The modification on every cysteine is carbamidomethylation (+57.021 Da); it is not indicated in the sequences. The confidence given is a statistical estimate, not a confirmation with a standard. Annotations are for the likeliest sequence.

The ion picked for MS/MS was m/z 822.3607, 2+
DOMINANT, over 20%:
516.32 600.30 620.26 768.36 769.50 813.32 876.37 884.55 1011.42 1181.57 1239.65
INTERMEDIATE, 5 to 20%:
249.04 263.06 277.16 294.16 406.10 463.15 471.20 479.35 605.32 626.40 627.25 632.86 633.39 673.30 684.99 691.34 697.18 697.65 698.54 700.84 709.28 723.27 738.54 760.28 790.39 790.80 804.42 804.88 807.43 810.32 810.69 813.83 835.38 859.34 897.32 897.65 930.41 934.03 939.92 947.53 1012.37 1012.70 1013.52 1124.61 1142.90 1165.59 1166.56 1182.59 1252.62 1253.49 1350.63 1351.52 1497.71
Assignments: b(2) (263.06) | y(2)-NH3 (277.16) | y(2) (294.16) | b(4) (463.15) | y(4) (479.35) | a(6) (605.32) | y(5) (626.40) | y(5) M+1 (627.25) | b(6) (633.39) | y(13)²⁺ (691.34) | y(7) (768.36) | prec-H2O²⁺ (813.32) | b(8)-NH3 (859.34) | b(8) (876.37) | y(8) (897.32) | b(9)-NH3 (930.41) | b(9) (947.53) | y(9) (1011.42) | y(9) M+1 (1012.37) | y(10) (1124.61) | b(11) (1165.59) | y(11) (1181.57) | y(11) M+1 (1182.59) | y(12) (1252.62) | y(12) M+1 (1253.49) | b(13) (1350.63) | b(13) M+1 (1351.52) | b(14) (1497.71)
Peptide matches:
* MMEAGLNEAAM(+15.99)NAFK (very strong)
Modified residues: oxidation on M11
Formula: C68H110N18O23S3
Mass error: -5.2 ppm
Share of listed intensity explained: 40%
Backbone bonds with an ion: 12 of 14
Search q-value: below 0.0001
Stretches of unproven order: N12-A13

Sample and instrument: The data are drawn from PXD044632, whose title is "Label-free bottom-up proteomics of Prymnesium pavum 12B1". Organism: Prymnesium parvum. Sample details: strain: 12B1; material: lyophilized cell pellet; extract: tryptic peptides (urea/SDS lysate). Proteolysis: trypsin. Peptides were fragmented with CID and the spectra were recorded on Orbitrap Fusion. Fragment masses are of low resolution, good to about 0.5 m/z.